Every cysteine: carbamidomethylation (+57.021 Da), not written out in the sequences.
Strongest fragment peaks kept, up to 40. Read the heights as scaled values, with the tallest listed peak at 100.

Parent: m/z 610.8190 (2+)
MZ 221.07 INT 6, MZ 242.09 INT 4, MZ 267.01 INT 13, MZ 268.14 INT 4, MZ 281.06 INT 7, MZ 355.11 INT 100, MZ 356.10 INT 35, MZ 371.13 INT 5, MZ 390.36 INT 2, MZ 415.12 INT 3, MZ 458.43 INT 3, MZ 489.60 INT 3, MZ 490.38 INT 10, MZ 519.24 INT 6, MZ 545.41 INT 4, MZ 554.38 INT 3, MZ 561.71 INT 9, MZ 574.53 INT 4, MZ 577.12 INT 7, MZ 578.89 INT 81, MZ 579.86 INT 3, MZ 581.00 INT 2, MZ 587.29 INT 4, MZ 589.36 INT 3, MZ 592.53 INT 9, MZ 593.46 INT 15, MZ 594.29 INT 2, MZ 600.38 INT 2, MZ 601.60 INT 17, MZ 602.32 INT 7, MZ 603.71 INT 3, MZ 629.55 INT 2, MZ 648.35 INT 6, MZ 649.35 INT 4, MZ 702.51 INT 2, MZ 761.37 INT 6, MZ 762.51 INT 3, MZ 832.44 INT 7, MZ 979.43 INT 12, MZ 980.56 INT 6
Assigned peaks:
m/z 242.09: b2
m/z 371.13: b3-H2O
m/z 490.38: y8++
m/z 519.24: y4
m/z 554.38: y9++
m/z 601.60: prec-H2O++
m/z 648.35: y5
m/z 761.37: y6
m/z 762.51: y6 isotope
m/z 832.44: y7
m/z 979.43: y8
m/z 980.56: y8 isotope
Proposed sequence: LQM[Oxidation]AIEESKR
Confidence in the match: 99%
PTMs: oxidation on M3
Chemical formula: C50H89N15O18S
Explained intensity: 20%
Cleavages seen: 6 of 9
Protein's organism: Mus musculus
Neutral mass: 1219.623 Da

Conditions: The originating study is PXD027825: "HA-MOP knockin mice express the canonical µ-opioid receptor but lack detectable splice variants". The analysed material came from Mus musculus. Experimental condition: material: brain HA immunoprecipitate, HA-MOP gel band; genotype: HA-MOP knock-in (HA-tagged Oprm1); treatment: etonitazene; dose: 30 µg/kg i.p; time: 30 min; extract: anti-HA immunoprecipitation, in-gel tryptic digest. Enzymatic digestion was performed using trypsin. MS instrument: LTQ Orbitrap Velos | fragmentation: CID. Fragments were measured at unit resolution, so match them within 0.5 m/z.